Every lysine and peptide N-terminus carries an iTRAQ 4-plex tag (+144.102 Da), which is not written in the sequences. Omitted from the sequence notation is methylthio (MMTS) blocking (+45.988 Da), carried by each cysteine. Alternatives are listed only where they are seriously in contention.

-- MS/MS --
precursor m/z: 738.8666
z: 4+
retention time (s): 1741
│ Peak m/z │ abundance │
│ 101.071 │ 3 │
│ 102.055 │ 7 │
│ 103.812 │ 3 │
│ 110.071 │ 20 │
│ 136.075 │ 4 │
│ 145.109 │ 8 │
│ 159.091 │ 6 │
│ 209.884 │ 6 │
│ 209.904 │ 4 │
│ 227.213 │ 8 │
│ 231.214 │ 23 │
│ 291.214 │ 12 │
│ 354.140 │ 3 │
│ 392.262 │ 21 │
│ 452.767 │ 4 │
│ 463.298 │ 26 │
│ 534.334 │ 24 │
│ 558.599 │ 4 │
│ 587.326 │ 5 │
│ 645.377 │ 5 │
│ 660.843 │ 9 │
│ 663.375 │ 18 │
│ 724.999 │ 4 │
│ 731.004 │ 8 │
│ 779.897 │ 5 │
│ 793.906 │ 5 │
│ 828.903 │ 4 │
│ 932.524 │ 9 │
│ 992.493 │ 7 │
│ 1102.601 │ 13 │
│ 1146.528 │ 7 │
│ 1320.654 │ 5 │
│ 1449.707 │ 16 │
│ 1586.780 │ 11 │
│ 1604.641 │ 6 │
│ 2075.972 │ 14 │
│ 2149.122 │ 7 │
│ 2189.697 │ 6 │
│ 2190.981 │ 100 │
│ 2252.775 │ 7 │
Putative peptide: EKVGTESTAEEHSTWDDVEAATK, 99%
Modified residues: only the fixed ones; Precursor mass error: +0.4 ppm; Intensity explained: 76%; Protein match: Uncharacterized protein (TRITD_2Av1G248570, A0A9R1P2Q8); Position in protein: 276-298
Peak assignments:
* 2190.981 = b17
* 463.298 = y3
* 534.334 = y4
* 392.262 = y2
* 110.071 = immonium H
* 663.375 = y5
* 1449.707 = b11
* 2075.972 = b16
* 1102.601 = b8-H2O
* 291.214 = y1
* 1586.780 = b12
* 932.524 = b6
* 660.843 = b10 2+
* 731.004 = b17 3+
* 145.109 = tag ion
* 102.055 = immonium E
* 992.493 = y8
* 159.091 = immonium W
* 793.906 = b12 2+
* 587.326 = b9-H2O 2+
* 828.903 = b13-NH3 2+
* 354.140 = internal EHS

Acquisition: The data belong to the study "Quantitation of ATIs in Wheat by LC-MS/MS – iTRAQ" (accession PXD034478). The study's record names Triticum aestivum and Triticum turgidum subsp. durum. Amylase/trypsin inhibitors (ATIs) were silenced in common wheat (Bobwhite, by RNAi) and durum wheat (Svevo, by CRISPR-Cas9 editing), and controls and silenced lines were compared by several LC-MS/MS quantitation approaches. In this iTRAQ dataset each durum or common wheat repetition combined the control cultivar (two channels) and one silenced line (two channels) in a 4-plex, fractionated into 12 high-pH fractions. The sample: material: wholemeal flour (grain); extract: total extractable protein (50% 1-propanol, Tris-HCl, DTT), tryptic peptides; itraq mix: control cultivar (114, 116) and ATI-silenced line (115, 117). Protease: trypsin. Acquisition was done on Q Exactive HF.